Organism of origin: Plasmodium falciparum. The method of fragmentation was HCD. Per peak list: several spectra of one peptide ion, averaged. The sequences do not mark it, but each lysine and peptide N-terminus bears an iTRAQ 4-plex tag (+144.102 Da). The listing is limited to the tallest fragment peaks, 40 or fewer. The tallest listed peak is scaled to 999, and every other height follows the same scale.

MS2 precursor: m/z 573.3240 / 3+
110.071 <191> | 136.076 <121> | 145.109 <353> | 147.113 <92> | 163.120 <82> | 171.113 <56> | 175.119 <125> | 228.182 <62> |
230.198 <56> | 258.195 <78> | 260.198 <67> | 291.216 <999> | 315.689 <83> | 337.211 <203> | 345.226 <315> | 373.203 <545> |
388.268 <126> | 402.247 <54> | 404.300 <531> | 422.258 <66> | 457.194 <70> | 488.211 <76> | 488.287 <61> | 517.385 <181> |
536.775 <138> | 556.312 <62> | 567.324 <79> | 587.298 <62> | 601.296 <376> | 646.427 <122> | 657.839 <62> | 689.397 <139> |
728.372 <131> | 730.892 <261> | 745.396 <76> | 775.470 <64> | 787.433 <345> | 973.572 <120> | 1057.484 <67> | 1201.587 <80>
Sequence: ISERDPTEEIIK, near certain
Modifications: only the fixed ones
Chemical formula: C69[13C]6H128N18[15N]2O25
Calculated mass: 1716.9501 Da
Matched intensity: 71%
Cleavages seen: 9 of 11
Order not shown by the fragments: E3-R4, P6-T7
Ions assigned: 145.109 (whole tag) | 230.198 (a1) | 258.195 (b1) | 291.216 (y1) | 315.689 (b4²⁺) | 345.226 (b2) | 373.203 (b5²⁺) | 404.300 (y2) | 457.194 (int PTEE) | 488.211 (int SERD) | 517.385 (y3) | 536.775 (b8²⁺) | 567.324 (p-H2O³⁺) | 601.296 (b9²⁺) | 646.427 (y4) | 657.839 (b10²⁺) | 728.372 (b5-NH3) | 730.892 (y11²⁺) | 745.396 (b5) | 775.470 (y5) | 973.572 (y7) | 1201.587 (b9)